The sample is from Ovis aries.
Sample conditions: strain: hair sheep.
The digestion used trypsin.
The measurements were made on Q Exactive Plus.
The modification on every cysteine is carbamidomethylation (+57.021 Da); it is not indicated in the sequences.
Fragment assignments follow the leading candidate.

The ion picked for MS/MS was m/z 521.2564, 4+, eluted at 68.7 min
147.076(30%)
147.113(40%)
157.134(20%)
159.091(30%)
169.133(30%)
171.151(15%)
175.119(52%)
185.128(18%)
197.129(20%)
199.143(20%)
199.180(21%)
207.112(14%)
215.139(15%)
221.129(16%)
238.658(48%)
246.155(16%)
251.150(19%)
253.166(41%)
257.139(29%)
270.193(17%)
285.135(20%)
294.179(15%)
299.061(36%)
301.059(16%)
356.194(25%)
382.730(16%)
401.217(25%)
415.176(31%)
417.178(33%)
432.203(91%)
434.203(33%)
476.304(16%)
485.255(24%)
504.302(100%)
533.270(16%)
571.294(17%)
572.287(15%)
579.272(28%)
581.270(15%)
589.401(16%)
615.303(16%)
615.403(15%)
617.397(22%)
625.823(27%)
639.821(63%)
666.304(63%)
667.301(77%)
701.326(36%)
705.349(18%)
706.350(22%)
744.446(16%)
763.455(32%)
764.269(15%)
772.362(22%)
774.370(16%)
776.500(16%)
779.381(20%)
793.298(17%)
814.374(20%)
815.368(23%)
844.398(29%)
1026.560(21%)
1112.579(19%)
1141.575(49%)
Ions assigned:
147.076  y2
270.193  b2
504.302  b4
617.397  b5
382.730  b6++
1026.560  b8
1141.575  b9
571.294  b9++
639.821  b10++
705.349  b11++
253.166  b2-NH3
175.119  b3-H2O++
Proposed sequence: IRPHLFFDDHMFHIEGA [secure]
Elemental formula: C97H136N26O24S; Precursor error: +1.1 ppm; Intensity explained: 25%; Bonds covered: 9 of 16; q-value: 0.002; Observed mass: 2080.996 Da; Peptide ends: one end was not made by the enzyme